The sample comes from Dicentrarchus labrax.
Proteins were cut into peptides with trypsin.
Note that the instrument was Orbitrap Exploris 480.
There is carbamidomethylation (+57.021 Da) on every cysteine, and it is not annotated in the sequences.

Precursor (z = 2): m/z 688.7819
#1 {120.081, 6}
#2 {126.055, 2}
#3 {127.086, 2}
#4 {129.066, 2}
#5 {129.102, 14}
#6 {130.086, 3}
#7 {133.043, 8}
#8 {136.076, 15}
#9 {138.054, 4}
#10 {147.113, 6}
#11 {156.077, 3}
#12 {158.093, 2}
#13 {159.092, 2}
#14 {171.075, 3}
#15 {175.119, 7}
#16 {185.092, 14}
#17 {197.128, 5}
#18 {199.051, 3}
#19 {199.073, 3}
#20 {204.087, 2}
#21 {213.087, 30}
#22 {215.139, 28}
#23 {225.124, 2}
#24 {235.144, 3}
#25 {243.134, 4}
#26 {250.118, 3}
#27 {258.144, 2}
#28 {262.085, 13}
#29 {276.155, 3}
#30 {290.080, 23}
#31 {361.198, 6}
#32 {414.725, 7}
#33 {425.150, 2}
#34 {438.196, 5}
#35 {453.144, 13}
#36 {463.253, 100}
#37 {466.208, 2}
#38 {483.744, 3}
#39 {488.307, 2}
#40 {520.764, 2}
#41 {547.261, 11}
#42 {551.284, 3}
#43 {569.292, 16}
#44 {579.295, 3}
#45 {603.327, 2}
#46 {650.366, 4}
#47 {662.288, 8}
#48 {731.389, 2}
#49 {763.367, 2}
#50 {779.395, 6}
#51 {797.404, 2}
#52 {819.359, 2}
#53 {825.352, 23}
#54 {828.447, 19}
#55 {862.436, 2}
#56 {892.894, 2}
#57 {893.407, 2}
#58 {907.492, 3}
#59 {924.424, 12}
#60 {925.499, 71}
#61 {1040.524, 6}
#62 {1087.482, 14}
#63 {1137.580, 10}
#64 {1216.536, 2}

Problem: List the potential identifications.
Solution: CEYVYN(deam)GEWR
Reliability: almost certain

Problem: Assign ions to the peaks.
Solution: b2 (290.08), y6 (825.35), Y immonium (136.08), y8 (1087.48), a2 (262.09), b3 (453.14), y7 (924.42), y4 (547.26), a1 (133.04), y5 (662.29), y1 (175.12), y2 (361.20), W immonium (159.09), y9 (1216.54), a3 (425.15), y1-NH3 (158.09)

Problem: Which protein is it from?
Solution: MACPF domain-containing protein (A0A8C4EN75), residues 140 to 149.

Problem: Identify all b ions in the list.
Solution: b2 and b3.

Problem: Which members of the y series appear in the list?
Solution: y1, y2, y4, y5, y6, y7, y8 and y9.